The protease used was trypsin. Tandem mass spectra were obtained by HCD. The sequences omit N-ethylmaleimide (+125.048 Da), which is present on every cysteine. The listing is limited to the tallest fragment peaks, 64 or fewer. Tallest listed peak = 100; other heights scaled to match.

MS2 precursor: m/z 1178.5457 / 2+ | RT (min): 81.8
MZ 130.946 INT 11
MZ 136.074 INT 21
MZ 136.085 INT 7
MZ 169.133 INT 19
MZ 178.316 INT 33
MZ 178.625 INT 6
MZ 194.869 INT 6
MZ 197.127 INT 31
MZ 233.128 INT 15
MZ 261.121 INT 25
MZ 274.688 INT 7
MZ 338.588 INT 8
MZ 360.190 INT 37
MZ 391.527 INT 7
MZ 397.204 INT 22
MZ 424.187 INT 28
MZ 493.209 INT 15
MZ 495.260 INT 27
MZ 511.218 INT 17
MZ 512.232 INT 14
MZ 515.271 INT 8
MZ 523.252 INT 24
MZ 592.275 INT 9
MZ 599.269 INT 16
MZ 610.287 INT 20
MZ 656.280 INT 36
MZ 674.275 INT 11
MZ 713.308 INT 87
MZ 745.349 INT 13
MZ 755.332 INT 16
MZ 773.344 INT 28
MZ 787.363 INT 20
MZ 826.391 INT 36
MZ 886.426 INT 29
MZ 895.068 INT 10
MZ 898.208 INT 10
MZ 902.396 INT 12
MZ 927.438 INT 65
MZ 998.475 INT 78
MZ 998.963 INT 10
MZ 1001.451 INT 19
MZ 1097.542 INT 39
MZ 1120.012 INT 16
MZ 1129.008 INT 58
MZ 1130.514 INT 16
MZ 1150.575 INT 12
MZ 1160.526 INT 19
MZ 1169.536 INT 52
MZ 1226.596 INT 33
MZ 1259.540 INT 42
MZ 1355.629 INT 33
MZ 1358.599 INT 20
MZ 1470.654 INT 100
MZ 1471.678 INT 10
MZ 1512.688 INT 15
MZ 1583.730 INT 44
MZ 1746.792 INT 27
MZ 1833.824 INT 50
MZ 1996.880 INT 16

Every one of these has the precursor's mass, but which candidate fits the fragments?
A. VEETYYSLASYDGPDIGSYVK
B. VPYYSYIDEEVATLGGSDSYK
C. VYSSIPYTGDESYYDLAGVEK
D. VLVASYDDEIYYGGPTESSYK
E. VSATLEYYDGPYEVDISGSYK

B (VPYYSYIDEEVATLGGSDSYK). Ion matches (b and y): 1 for A, 28 for B, 1 for C, 2 for D and 4 for E.

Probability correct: 0.99
Fragment annotation:
397.204,y3
512.232,y4
599.269,y5
656.280,y6
713.308,y7
826.391,y8
927.438,y9
998.475,y10
1097.542,y11
1226.596,y12
1355.629,y13
1470.654,y14
1583.730,y15
1746.792,y16
1833.824,y17
1996.880,y18
998.963,y18^2
1129.008,y20^2
197.127,b2
360.190,b3
523.252,b4
610.287,b5
773.344,b6
886.426,b7
1001.451,b8
1130.514,b9
1259.540,b10
1358.599,b11
1120.012,y20-H2O^2
592.275,b5-H2O
755.332,b6-H2O
1512.688,b13-H2O
169.133,a2
495.260,a4
745.349,a6
1169.536,parent-H2O^2
233.128,int PY-CO
261.121,int PY
424.187,int PYY
511.218,int PYYS
674.275,int PYYSY
787.363,int PYYSYI
136.074,imm Y